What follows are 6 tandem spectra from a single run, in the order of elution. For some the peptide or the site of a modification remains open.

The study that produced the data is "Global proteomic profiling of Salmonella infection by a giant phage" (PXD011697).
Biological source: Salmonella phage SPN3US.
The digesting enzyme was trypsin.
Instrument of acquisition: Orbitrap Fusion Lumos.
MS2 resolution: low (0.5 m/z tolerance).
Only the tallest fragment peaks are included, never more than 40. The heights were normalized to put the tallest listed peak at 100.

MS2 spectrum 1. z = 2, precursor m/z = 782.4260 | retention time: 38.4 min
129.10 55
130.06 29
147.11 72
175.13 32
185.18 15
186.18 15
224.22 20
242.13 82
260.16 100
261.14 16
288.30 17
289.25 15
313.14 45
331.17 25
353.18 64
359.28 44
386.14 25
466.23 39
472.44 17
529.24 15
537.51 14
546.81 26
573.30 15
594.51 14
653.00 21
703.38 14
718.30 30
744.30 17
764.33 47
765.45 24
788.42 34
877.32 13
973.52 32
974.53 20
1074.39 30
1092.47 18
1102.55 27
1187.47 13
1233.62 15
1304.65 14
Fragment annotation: 129.10 y(1)-H2O, 147.11 y(1), 242.13 b(3)-H2O or y(2)-H2O, 260.16 y(2), 313.14 b(4)-H2O, 331.17 b(4), 359.28 y(3), 472.44 y(4), 546.81 b(10)^2, 573.30 y(5) or b(6)-H2O, 653.00 y(11)^2 or b(12)^2, 703.38 y(12)^2, 788.42 y(7), 877.32 b(8), 973.52 y(8), 974.53 y(8) M+1, 1074.39 b(10)-H2O, 1092.47 b(10), 1102.55 y(9), 1187.47 b(11)-H2O, 1233.62 y(10), 1304.65 b(12) or y(11)
Ranking: {"ASTAMEK[+57.0215]TNTIVLK": "moderate, 75%"}

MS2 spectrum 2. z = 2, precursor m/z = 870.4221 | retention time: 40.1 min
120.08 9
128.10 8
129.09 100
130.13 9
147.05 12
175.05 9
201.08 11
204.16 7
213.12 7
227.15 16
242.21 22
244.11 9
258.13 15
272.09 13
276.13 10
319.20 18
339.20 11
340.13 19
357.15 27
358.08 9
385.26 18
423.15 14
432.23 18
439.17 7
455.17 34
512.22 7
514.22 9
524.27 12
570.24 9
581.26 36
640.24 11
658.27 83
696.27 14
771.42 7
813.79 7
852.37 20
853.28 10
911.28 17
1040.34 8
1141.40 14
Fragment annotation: 120.08 immonium F, 129.09 y(1)-H2O, 147.05 y(1), 242.21 b(2), 258.13 y(2)-H2O, 276.13 y(2), 339.20 b(3)-H2O, 340.13 b(3)-NH3, 357.15 b(3), 358.08 b(3) M+1, 423.15 y(3), 524.27 y(4), 581.26 y(5), 696.27 y(6), 813.79 y(14)^2, 911.28 y(8), 1040.34 y(9), 1141.40 y(10)
Ranking: {"LKDLETQ[+0.9840]SQDGTFEK": "strong, 90%", "LKDLETQSQ[+0.9840]DGTFEK": "very weak, 5%"}
Positional isomers that this scan does not fully resolve.
Modifications: deamidation on Q7 | Elemental formula: C74H118N18O30 | Calculated monoisotopic mass: 1738.8261 Da | Mass error: +2.0 ppm | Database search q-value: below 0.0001

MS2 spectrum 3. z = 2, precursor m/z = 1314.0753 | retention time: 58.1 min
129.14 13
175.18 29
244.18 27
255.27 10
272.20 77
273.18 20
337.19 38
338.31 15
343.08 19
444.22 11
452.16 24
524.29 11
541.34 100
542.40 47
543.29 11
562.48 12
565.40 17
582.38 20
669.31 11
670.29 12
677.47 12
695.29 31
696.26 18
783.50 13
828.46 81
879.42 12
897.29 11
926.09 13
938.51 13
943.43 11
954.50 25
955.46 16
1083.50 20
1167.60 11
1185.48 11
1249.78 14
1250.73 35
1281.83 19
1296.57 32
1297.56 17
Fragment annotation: 175.18 y(1), 272.20 y(2), 337.19 b(3)-H2O, 444.22 y(4), 452.16 b(4)-H2O, 524.29 y(5)-NH3, 541.34 y(5), 542.40 y(5) M+1, 669.31 y(6), 695.29 b(6)-H2O, 783.50 y(7), 879.42 y(8)-H2O, 954.50 y(9), 955.46 y(9) M+1, 1083.50 y(10)
Ranking: {"QPQ[+0.9840]DKDTMFAFSM[+15.9949]EGNNQPTAPR": "weak, 50%", "Q[+0.9840]PQDKDTMFAFSM[+15.9949]EGNNQPTAPR": "very weak, 15%", "QPQDKDTMFAFSM[+15.9949]EGN[+0.9840]NQPTAPR": "very weak, 5%", "QPQDKDTM[+15.9949]FAFSMEGN[+0.9840]NQPTAPR": "very weak, 5%"}
Positional isomers that this scan does not fully resolve.

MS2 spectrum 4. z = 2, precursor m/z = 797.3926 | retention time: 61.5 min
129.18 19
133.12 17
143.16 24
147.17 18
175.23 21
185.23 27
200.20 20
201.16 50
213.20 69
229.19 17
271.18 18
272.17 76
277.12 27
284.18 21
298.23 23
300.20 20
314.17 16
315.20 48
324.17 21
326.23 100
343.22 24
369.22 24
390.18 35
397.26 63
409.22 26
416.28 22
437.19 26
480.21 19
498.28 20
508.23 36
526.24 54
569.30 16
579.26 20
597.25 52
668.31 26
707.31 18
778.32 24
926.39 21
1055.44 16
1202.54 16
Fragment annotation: 175.23 y(1), 272.17 y(2), 277.12 b(2), 369.22 y(6)-H2O^2, 390.18 b(3), 926.39 y(8), 1055.44 y(9), 1202.54 y(10)
Ranking: {"M[+15.9949]ELFENGQIIEPR with an M+2 precursor": "strong, 90%"}
Modifications: oxidation on M1 | Elemental formula: C69H110N18O23S | Calculated monoisotopic mass: 1590.7712 Da | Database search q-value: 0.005

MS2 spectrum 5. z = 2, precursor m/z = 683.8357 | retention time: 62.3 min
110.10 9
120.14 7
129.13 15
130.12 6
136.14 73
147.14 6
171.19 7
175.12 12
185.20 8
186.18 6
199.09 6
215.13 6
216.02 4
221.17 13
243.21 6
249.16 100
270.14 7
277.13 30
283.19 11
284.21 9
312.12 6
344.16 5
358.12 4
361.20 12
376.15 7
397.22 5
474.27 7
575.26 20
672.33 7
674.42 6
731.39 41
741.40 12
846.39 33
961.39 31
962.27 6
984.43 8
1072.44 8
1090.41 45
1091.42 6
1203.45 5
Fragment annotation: 175.12 y(1), 249.16 a(2), 277.13 b(2), 344.16 y(2)-NH3, 361.20 y(2), 474.27 y(3), 575.26 y(4), 674.42 y(5), 731.39 y(6), 846.39 y(7), 961.39 y(8), 962.27 y(8) M+1, 1072.44 y(9)-H2O, 1090.41 y(9), 1091.42 y(9) M+1, 1203.45 y(10)
Ranking: {"YLEDN[+0.9840]GVTIWR": "very strong, 99%"}
Modifications: deamidation on N5 | Elemental formula: C62H91N15O20 | Calculated monoisotopic mass: 1365.6565 Da | Mass error: +0.3 ppm | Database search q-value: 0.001

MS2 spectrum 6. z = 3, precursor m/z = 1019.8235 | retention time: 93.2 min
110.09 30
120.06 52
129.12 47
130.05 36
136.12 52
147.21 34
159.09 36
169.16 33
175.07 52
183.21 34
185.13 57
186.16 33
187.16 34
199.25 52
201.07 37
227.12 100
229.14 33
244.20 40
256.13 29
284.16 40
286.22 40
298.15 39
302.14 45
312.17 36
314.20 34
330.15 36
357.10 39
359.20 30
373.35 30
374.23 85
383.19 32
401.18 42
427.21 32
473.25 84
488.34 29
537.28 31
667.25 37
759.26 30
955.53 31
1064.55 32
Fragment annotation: 120.06 immonium F, 129.12 y(1)-H2O, 136.12 immonium Y, 147.21 y(1), 227.12 b(2), 374.23 b(3), 473.25 b(4), 667.25 y(6), 759.26 y(14)^2
Ranking: {"[+26.0157]-EAFVLADGQNELQVPMTYTDAAGNTFTK": "weak, 40%"}